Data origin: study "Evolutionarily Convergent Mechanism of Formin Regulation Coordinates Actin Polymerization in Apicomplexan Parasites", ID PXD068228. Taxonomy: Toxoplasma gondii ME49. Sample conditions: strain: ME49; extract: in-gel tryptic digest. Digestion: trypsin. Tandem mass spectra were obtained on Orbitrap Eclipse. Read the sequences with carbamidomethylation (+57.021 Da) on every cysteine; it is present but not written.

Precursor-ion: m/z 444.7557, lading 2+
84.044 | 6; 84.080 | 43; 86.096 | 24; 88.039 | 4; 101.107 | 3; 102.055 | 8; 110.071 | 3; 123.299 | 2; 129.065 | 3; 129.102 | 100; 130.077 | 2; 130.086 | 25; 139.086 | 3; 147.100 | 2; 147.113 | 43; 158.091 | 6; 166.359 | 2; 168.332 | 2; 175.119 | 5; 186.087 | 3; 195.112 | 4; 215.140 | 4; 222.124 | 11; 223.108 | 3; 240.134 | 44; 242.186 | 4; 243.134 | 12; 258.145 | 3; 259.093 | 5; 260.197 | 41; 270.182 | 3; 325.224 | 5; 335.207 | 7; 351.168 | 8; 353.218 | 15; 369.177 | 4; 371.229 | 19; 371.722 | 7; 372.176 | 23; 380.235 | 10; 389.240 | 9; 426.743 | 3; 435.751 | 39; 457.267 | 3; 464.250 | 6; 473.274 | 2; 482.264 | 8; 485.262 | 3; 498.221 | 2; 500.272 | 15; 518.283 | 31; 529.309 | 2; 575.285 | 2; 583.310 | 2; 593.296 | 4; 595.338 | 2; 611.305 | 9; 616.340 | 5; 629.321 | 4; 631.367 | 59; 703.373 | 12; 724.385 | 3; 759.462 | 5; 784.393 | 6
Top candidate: EKLEEIK, 0.50 / EKIEEIK, 0.50
The sequence fits with Ile and with Leu.
What each peak is under the best match: 84.044 is imm(E-H2O), 84.080 is imm(K-NH3), 86.096 is imm(L/I), 101.107 is imm(K), 102.055 is a1+, 129.102 is y1-H2O+, 130.086 is y1-NH3+, 147.113 is y1+, 215.140 is int. LE-CO, 240.134 is b2-H2O+, 242.186 is y2-H2O+, 243.134 is int. LE, 258.145 is b2+, 259.093 is int. EE, 260.197 is y2+, 353.218 is b3-H2O+, 371.229 is b3+, 371.722 is y6-NH3++, 372.176 is int. LEE, 380.235 is y6++, 389.240 is y3+, 435.751 is prec-H2O++, 482.264 is b4-H2O+, 485.262 is int. LEEI, 500.272 is b4+, 518.283 is y4+, 611.305 is b5-H2O+, 631.367 is y5+, 724.385 is b6-H2O+, 759.462 is y6+